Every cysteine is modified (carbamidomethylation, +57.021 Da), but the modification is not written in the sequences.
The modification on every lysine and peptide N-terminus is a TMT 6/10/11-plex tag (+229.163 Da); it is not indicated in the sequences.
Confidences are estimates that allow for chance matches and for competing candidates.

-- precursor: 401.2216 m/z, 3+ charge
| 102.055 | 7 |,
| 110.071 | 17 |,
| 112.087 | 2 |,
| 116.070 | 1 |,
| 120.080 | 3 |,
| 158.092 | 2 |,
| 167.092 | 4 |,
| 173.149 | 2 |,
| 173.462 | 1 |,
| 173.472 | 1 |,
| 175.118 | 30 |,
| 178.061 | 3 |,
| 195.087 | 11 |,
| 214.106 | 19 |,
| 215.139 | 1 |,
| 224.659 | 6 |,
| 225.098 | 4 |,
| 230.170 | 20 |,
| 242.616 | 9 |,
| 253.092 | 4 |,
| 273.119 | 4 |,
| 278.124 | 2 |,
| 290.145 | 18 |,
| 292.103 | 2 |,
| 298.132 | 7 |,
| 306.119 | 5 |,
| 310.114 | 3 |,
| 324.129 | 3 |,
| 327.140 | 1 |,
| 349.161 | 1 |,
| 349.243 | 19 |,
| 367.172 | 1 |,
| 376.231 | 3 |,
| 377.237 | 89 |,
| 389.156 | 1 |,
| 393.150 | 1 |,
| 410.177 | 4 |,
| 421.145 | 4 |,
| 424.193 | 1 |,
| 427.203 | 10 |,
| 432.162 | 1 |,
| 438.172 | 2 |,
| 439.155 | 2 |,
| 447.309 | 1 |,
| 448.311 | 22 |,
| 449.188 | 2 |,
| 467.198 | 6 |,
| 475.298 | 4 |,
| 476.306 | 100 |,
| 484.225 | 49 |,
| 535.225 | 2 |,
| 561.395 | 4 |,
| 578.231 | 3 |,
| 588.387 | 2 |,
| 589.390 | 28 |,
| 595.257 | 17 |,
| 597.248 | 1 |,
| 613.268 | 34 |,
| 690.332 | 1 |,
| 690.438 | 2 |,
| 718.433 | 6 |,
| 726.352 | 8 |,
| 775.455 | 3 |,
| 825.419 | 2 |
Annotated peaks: {"y1": 175.12, "y2": 290.15, "y3": 427.20, "y3²⁺": 214.11, "y4": 484.23, "y4²⁺": 242.62, "y5": 613.27, "y6": 726.35, "y7": 825.42, "b1": 377.24, "b2": 476.31, "b3": 589.39, "b4": 718.43, "b5": 775.46, "y1-NH3": 158.09, "y2-NH3": 273.12, "y3-NH3": 410.18, "y4-NH3": 467.20, "y5-H2O": 595.26, "y5-H2O²⁺": 298.13, "a1": 349.24, "a2": 448.31, "a3": 561.40, "a4": 690.44, "internal GH-CO": 167.09, "internal GH": 195.09, "internal HD-CO": 225.10, "internal HD": 253.09, "internal EGH-H2O": 306.12, "internal GHD": 310.11, "internal EGH": 324.13, "internal EGHD": 439.16, "immonium E": 102.06, "immonium H": 110.07, "immonium R-NH3": 112.09, "immonium F": 120.08, "cleaved tag": 230.17}
Possible identities: {"FVLEGHDR": 0.99}
Modified residues: only the fixed ones; Formula: C51[13C]4H85N14[15N]O15; Theoretical neutral mass: 1200.6454 Da; Bonds covered: 7 of 7; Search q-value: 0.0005; Protein match: Coatomer subunit alpha (CTHT_0049000, G0SB59); Location: 204-211; Precursor neutral mass: 1200.643 Da; Residues whose order the peaks leave open: none

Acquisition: The sample was sourced from Thermochaetoides thermophila. The sample: strain: CGMCC 3.17990; material: mycelium; medium: CCM medium; time: 3 days growth; temperature: 30, 50 and 55 °C mixed in one TMT set; fraction: 16. The digesting enzyme was trypsin. Fragmentation by HCD; spectra measured on Q Exactive Plus.